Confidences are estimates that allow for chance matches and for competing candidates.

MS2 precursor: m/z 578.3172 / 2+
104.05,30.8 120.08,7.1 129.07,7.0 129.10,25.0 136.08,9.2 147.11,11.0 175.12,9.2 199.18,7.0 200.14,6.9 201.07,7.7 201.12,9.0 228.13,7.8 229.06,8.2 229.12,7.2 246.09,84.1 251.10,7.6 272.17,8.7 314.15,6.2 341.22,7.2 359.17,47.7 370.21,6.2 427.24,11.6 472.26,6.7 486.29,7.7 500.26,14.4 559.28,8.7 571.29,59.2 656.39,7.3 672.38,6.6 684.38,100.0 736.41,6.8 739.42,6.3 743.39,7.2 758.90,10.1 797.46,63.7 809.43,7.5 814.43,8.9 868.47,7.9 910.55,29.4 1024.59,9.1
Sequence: MNLLLANNPR
P(correct): 0.95
Could also be: none
Chemical formula: C49H86N16O14S
Error: -2.7 ppm
Matched intensity: 70%
Interpreted peaks: y1+ (175.12); y2+ (272.17); y4+ (500.26); y5+ (571.29); y6+ (684.38); y7+ (797.46); y8+ (910.55); y9+ (1024.59); b2+ (246.09); b3+ (359.17); b4+ (472.26); b2-NH3+ (229.06); internal-NL-CO (200.14); internal-NL (228.13); internal-NLL (341.22); immonium M (104.05)

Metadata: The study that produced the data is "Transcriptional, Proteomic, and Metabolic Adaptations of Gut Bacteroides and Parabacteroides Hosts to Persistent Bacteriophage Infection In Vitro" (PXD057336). For digestion, trypsin was used. Fragmentation was carried out by HCD, with Orbitrap Exploris 480 as the instrument.